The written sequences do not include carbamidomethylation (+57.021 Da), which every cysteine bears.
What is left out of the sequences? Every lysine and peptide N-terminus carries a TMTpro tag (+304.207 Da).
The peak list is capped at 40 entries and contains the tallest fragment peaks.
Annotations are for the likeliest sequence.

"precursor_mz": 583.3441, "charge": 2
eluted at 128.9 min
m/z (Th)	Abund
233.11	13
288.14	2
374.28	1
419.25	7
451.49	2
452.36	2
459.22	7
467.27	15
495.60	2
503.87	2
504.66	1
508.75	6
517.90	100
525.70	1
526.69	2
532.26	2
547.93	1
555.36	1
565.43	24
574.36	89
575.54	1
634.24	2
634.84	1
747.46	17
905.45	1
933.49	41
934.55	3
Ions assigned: 233.11 y2, 419.25 y3, 574.36 p-H2O^2, 634.24 b3, 747.46 b4, 933.49 b5, 934.55 b5 isotope
Top candidate: VTEIWTL, probability 95%
Formula: C49[13C]7H89N9[15N]2O15
Monoisotopic mass: 1164.6715 Da
Explained intensity: 49%
Cleavages seen: 3 of 6
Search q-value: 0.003
Observed mass: 1164.674 Da
Stretches of unproven order: V1-E3, T6-L7

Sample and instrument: The specimen is from Mus musculus. Sample details: material: retina; mixed conditions: nine mouse strains at 4, 12 and 18 months, both sexes, plus pooled carrier channel. Digest: trypsin. Note that the data were acquired on Orbitrap Eclipse with CID fragmentation. Low-resolution MS/MS; allow 0.5 m/z on fragment masses.